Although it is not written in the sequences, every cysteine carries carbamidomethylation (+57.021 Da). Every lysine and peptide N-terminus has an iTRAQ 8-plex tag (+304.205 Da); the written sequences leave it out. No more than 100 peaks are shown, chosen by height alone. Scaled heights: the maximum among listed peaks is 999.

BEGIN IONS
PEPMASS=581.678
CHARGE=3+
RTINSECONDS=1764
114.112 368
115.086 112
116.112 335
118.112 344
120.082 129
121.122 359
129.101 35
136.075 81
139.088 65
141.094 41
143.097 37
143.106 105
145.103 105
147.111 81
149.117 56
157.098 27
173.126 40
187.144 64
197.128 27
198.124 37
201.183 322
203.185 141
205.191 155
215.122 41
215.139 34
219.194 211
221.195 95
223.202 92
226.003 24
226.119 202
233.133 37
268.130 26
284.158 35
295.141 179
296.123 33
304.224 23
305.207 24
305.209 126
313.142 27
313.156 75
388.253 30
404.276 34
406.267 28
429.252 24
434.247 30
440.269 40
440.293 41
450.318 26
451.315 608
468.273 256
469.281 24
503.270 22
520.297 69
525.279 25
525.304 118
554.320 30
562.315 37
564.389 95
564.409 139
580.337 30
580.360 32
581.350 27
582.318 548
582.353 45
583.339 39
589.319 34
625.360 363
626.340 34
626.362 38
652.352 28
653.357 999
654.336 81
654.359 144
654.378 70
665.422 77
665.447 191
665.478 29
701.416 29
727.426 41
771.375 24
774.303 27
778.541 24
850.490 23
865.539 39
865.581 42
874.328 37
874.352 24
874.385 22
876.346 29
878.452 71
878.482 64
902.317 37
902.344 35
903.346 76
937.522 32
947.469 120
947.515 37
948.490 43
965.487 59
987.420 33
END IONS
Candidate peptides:
  YGGAPQSLTLK, 99%
Elemental formula: C65[13C]14H131N19[15N]2O22
Explained intensity: 48%
Bond coverage: 8 of 10
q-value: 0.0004
Residues whose order the peaks leave open: G3-A4, P5-Q6
Peak assignments: 114.11 = tag reporter; 116.11 = tag reporter; 118.11 = tag reporter; 121.12 = tag reporter; 136.08 = immonium Y; 226.12 = GAP internal; 295.14 = PQS-H2O internal; 313.16 = PQS internal; 440.29 = a1; 451.32 = y1; 468.27 = b1; 469.28 = b1 isotope; 525.30 = b2; 554.32 = a3; 564.41 = y2; 653.36 = b4; 654.36 = b4 isotope; 665.45 = y3; 778.54 = y4; 865.58 = y5; 878.48 = b6; 947.52 = b7-H2O; 948.49 = b7-NH3

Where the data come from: Sample from Felis catus. The sample: time: 7 days post-infection. Digestion of the proteins employed trypsin. The mass spectrometer used for acquisition was TripleTOF 5600.